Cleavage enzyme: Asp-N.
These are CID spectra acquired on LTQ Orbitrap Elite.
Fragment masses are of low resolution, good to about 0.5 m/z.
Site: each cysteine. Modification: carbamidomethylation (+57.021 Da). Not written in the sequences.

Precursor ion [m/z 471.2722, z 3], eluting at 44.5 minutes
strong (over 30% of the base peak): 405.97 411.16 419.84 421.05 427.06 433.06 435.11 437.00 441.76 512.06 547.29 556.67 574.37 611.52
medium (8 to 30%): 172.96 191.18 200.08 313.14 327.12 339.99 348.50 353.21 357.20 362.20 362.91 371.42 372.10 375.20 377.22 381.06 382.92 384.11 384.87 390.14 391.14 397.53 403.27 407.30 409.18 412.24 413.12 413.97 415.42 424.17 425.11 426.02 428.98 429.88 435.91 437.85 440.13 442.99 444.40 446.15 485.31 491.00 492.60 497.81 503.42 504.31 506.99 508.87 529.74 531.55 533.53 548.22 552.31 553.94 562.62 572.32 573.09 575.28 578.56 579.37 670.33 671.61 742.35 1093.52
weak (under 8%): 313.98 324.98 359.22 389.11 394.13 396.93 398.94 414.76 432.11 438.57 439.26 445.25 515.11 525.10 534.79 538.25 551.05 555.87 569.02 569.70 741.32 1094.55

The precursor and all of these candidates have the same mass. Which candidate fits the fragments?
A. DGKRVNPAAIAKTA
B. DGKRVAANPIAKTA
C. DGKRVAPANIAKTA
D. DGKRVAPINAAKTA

A = DGKRVNPAAIAKTA.

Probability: 0.99
Assigned peaks: 191.18: y2, 390.14: y4, 503.42: y5, 574.37: y6, 742.35: y8, 428.98: y9++, 556.67: y11++, 433.06: y13+++, 172.96: b2, 670.33: b6, 419.84: b8++, 512.06: b10++, 1093.52: b11, 547.29: b11++, 611.52: b12++, 441.76: b13+++, 485.31: y5-H2O, 439.26: b4-H2O, 372.10: y8++ or y4-H2O, 575.28: y6 M+1, 1094.55: b11 M+1